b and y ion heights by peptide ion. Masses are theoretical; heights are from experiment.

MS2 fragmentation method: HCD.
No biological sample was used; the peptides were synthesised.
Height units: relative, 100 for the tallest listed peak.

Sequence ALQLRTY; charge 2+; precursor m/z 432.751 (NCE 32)
(680.373, 100) (y(5))
(552.314, 50) (y(4))
(185.128, 15) (b(2))
(439.230, 14) (y(3))
(182.081, 7) (y(1))
(283.129, 6) (y(2))
(793.457, 5) (y(6))
(313.187, 4) (b(3))
(582.372, 2) (b(5))
(340.690, 1) (y(5)++)

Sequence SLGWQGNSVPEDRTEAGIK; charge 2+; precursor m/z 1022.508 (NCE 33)
(1115.569, 100) (y(10))
(1472.734, 42) (y(14))
(774.447, 20) (y(7))
(1301.670, 17) (y(12))
(889.474, 14) (y(8))
(1214.638, 14) (y(11))
(388.255, 13) (y(4))
(1415.713, 11) (y(13))
(258.145, 10) (b(3))
(1600.792, 10) (y(15))
(147.113, 8) (y(1))
(201.123, 8) (b(2))
(317.218, 8) (y(3))
(444.224, 8) (b(4))
(572.283, 7) (b(5))
(800.900, 7) (y(15)++)
(922.450, 7) (y(17)++)
(1018.516, 5) (y(9))

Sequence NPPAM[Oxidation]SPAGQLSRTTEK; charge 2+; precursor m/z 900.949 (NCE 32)
(843.928, 100) (y(16)++)
(795.401, 39) (y(15)++)
(1187.638, 36) (y(11))
(1589.795, 22) (y(15))
(1274.670, 21) (y(12))
(212.103, 16) (b(2))
(309.156, 7) (b(3))
(380.193, 7) (b(4))
(527.228, 6) (b(5))
(721.384, 6) (y(6))
(1019.548, 6) (y(9))
(1421.705, 6) (y(13))
(594.323, 4) (y(11)++)
(614.260, 4) (b(6))
(834.468, 4) (y(7))
(1090.585, 4) (y(10))
(1492.742, 4) (y(14))
(147.113, 3) (y(1))
(478.251, 3) (y(4))
(711.356, 3) (y(13)++)
(746.875, 3) (y(14)++)
(276.155, 1) (y(2))
(377.203, 1) (y(3))
(637.839, 1) (y(12)++)
(827.896, 1) (b(16)++)

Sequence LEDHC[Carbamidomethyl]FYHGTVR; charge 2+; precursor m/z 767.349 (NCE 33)
(1039.478, 100) (y(8))
(588.772, 97) (y(9)++)
(879.447, 78) (y(7))
(569.315, 52) (y(5))
(646.285, 50) (y(10)++)
(732.379, 50) (y(6))
(432.257, 41) (y(4))
(175.119, 32) (y(1))
(495.220, 20) (b(4))
(710.807, 19) (y(11)++)
(655.250, 18) (b(5))
(520.243, 15) (y(8)++)
(965.382, 15) (b(7))
(802.319, 13) (b(6))
(1176.537, 12) (y(9))
(1291.564, 10) (y(10))
(580.235, 8) (b(9)++)
(243.134, 6) (b(2))
(1102.441, 6) (b(8))
(274.187, 5) (y(2))
(358.161, 5) (b(3))
(375.235, 4) (y(3))
(1359.579, 4) (b(11))

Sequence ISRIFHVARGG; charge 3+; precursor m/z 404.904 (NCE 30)
(550.310, 100) (y(10)++)
(459.267, 91) (y(5))
(360.199, 64) (y(4))
(617.377, 34) (b(5))
(377.722, 22) (b(6)++)
(596.326, 19) (y(6))
(298.667, 17) (y(6)++)
(357.224, 12) (b(3))
(754.436, 11) (b(6))
(470.309, 8) (b(4))
(506.794, 6) (y(9)++)
(743.395, 5) (y(7))
(289.162, 4) (y(3))
(201.123, 3) (b(2))
(372.201, 3) (y(7)++)
(856.479, 3) (y(8))
(230.137, 2) (y(5)++)
(427.256, 2) (b(7)++)
(428.743, 1) (y(8)++)

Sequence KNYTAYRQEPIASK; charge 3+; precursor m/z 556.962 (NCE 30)
(632.338, 100) (y(11)++)
(713.870, 50) (y(12)++)
(581.814, 17) (y(10)++)
(234.145, 15) (y(2))
(513.262, 11) (b(8)++)
(305.182, 10) (y(3))
(515.319, 10) (y(5))
(147.113, 9) (y(1))
(577.783, 8) (b(9)++)
(626.309, 7) (b(10)++)
(406.208, 6) (b(3))
(546.296, 6) (y(9)++)
(578.293, 5) (b(5))
(682.852, 5) (b(11)++)
(718.370, 5) (b(12)++)
(507.256, 4) (b(4))
(136.074, 2) (imm. Y)
(464.764, 2) (y(8)++)
(761.886, 2) (b(13)++)
(1154.559, 2) (b(9))
(258.163, 1) (y(5)++)
(449.233, 1) (b(7)++)
(644.361, 1) (y(6))
(772.420, 1) (y(7))

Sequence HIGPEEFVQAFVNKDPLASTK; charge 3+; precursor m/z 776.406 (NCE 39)
(616.366, 100) (y(6))
(663.310, 61) (b(6))
(810.378, 58) (b(7))
(251.150, 53) (b(2))
(147.113, 29) (y(1))
(335.193, 28) (y(3))
(909.446, 28) (b(8))
(406.230, 23) (y(4))
(731.393, 18) (y(7))
(248.160, 17) (y(2))
(973.531, 17) (y(9))
(1108.542, 17) (b(10))
(1037.505, 13) (b(9))
(1072.600, 12) (y(10))
(1255.611, 10) (b(11))
(308.172, 9) (b(3))
(1219.668, 9) (y(11))
(332.158, 8) (b(6)++)
(405.693, 8) (b(7)++)
(534.267, 7) (b(5))
(1290.705, 7) (y(12))
(455.227, 6) (b(8)++)
(519.314, 6) (y(5))
(859.488, 6) (y(8))